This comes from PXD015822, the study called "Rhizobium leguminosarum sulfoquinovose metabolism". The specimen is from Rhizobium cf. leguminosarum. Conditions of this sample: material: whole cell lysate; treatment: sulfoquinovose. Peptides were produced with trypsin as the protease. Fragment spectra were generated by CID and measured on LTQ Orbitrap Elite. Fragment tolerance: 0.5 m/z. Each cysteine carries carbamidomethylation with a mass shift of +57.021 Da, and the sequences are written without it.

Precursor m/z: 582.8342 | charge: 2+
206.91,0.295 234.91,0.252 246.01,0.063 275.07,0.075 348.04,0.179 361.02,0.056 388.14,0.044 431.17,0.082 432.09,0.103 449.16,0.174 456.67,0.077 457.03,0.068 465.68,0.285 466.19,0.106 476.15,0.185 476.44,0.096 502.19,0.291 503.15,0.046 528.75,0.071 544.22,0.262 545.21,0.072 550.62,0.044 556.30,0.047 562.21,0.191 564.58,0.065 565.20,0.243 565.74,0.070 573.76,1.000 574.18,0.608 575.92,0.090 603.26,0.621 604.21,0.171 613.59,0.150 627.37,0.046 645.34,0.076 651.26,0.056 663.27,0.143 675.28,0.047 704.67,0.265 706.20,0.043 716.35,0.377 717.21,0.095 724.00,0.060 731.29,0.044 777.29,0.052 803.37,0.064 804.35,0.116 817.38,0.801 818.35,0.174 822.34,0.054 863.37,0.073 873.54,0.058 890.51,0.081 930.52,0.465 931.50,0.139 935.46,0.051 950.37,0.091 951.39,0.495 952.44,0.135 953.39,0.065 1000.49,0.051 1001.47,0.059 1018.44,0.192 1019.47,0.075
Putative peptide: SFLTLTNIQK
ID confidence: 0.99
Not ruled out: none close
Elemental formula: C53H89N13O16 | Monoisotopic mass: 1163.6550 Da | Precursor mass error: -1.0 ppm | Cleavages seen: 8 of 9 | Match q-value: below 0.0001 | Neutral mass: 1163.654 Da | Residues the ladder does not order: S1-F2
Fragment annotation: 206.91 a2; 234.91 b2; 275.07 y2; 348.04 b3; 388.14 y3; 431.17 b4-18; 432.09 b4-17; 449.16 b4; 465.68 y8^2+; 502.19 y4; 503.15 y4 isotope; 544.22 b5-18; 545.21 b5-18 isotope; 562.21 b5; 573.76 p-18^2+; 603.26 y5; 604.21 y5 isotope; 645.34 b6-18; 663.27 b6; 716.35 y6; 717.21 y6 isotope; 777.29 b7; 817.38 y7; 818.35 y7 isotope; 890.51 b8; 930.52 y8; 931.50 y8 isotope; 1000.49 b9-18; 1001.47 b9-17; 1018.44 b9; 1019.47 b9 isotope